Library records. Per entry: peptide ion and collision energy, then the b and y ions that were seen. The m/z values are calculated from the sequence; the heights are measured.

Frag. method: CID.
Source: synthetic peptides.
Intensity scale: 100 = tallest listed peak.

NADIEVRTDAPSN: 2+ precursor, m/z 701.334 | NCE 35
301.114 4 b3
317.146 37 y3
388.183 7 y4
414.198 5 b4
503.210 1 y5
543.241 7 b5
591.791 5 b11++
604.257 5 y6
608.794 2 y11++
635.307 12 b12++
642.309 9 b6
644.312 1 y12++
760.358 16 y7
798.410 7 b7
859.427 11 y8
899.458 3 b8
988.469 17 y9
1014.485 15 b9
1085.522 100 b10
1101.553 6 y10
1216.580 5 y11
1269.607 1 b12

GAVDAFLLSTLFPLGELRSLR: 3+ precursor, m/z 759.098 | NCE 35
343.161 2 b4
387.235 1 y6++
414.198 6 b5
472.288 3 y8++
520.814 23 y9++
561.267 9 b6
594.348 66 y10++
650.890 25 y11++
674.351 22 b7
701.414 35 y12++
744.930 69 y13++
787.435 34 b8
801.472 100 y14++
858.014 68 y15++
874.467 14 b9
931.549 75 y16++
967.067 22 y17++
975.515 5 b10
1024.581 50 y18++
1074.115 7 y19++
1088.599 10 b11
1235.667 5 b12

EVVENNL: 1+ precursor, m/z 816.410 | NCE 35
229.118 3 b2
246.145 3 y2
328.187 6 b3
360.188 19 y3
457.229 38 b4
489.230 52 y4
571.272 66 b5
588.299 87 y5
685.315 100 b6
687.367 6 y6

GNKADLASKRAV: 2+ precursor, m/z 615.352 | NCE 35
300.167 7 b3
335.680 9 b7++
345.224 19 y3
371.204 24 b4
372.740 3 y7++
430.253 1 y8++
443.243 1 b9++
465.772 9 y9++
473.319 14 y4
486.231 49 b5
521.294 30 b10++
529.819 67 y10++
556.812 23 b11++
560.352 53 y5
586.841 8 y11++
599.315 22 b6
631.389 67 y6
670.352 15 b7
744.473 100 y7
757.384 6 b8
859.500 97 y8
885.479 10 b9
930.537 99 y9
1058.632 3 y10

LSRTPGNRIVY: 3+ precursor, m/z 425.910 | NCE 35
182.081 28 y1
201.123 1 b2
278.166 2 b5++
281.150 5 y2
306.677 2 b6++
332.692 6 y5++
394.234 2 y3
409.730 4 y7++
441.749 3 b8++
458.272 1 b4
498.291 15 b9++
538.304 11 y9++
547.825 100 b10++
555.325 1 b5
581.820 43 y10++
664.378 2 y5
721.399 1 y6

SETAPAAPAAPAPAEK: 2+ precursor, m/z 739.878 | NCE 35
318.130 3 b3
389.167 6 b4
426.235 1 y9++
444.245 8 y4
545.798 44 y12++
557.257 3 b6
581.317 5 y13++
612.335 20 y6
628.294 33 b7
631.841 6 y14++
683.372 6 y7
754.409 1 y8
796.384 3 b9
851.462 100 y9
867.421 11 b10
922.499 10 y10
993.536 3 y11
1035.510 6 b12
1090.589 63 y12
1161.626 1 y13
1332.643 1 b15

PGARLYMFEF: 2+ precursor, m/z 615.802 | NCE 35
295.129 3 y2
382.220 3 b4
395.207 4 b7++
442.197 4 y3
468.742 9 b8++
495.304 5 b5
533.263 100 b9++
567.276 1 y9++
573.238 3 y4
658.367 11 b6
736.301 2 y5
789.408 23 b7
936.476 27 b8
1065.519 13 b9